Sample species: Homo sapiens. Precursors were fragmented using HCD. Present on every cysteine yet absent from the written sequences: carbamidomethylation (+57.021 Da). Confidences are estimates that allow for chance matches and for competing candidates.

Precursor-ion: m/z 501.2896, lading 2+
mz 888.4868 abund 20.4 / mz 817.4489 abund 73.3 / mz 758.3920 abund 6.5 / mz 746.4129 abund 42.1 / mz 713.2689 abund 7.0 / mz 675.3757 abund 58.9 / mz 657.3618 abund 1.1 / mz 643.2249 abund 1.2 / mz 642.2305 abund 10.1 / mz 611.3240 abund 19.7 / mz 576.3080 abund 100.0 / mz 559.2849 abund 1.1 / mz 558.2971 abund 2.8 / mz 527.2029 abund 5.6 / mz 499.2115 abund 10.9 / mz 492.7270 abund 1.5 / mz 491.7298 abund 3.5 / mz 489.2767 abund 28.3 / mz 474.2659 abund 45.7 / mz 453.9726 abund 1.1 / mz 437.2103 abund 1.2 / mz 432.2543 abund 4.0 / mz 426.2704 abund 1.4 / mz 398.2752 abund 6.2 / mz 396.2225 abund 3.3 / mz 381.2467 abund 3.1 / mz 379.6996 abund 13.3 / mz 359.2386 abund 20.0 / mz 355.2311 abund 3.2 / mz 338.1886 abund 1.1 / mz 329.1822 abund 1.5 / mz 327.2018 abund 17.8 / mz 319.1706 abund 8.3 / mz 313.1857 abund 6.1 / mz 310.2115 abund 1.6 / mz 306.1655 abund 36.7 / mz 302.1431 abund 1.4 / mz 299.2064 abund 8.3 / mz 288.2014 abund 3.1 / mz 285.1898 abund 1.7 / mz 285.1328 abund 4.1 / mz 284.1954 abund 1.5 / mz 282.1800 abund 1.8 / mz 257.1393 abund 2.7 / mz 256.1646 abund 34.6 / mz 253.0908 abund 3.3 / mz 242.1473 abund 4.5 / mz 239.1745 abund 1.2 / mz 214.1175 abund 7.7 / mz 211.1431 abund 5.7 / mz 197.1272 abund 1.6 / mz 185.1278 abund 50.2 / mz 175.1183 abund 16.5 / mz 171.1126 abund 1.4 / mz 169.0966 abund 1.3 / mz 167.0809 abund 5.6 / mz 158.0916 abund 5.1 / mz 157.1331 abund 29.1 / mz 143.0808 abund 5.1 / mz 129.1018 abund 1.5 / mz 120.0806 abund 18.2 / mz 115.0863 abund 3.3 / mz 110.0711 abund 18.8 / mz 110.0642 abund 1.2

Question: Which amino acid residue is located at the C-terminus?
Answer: R = arginine.

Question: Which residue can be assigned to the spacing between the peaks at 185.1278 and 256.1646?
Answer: A difference of 71.0368 is observed; it matches alanine (A), residue mass 71.0371.

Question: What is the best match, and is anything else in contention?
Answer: LAAAVSGLGSR (prob. 0.99)

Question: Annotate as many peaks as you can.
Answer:
576.3080,y6
817.4489,y9
675.3757,y7
185.1278,b2
746.4129,y8
256.1646,b3
157.1331,a2
489.2767,y5
888.4868,y10
327.2018,b4
175.1183,y1
299.2064,a4
319.1706,y3
214.1175,internal-AAA
398.2752,a5
313.1857,internal-AAAV
143.0808,internal-AA
158.0916,y1-NH3
242.1473,internal-AAV
432.2543,y4
115.0863,internal-AA-CO
558.2971,y6-H2O
329.1822,internal-AAVS
171.1126,internal-AV
426.2704,b5
302.1431,y3-NH3
657.3618,y7-H2O
559.2849,y6-NH3
338.1886,y7(2+)

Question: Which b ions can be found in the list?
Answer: b2, b3, b4 and b5.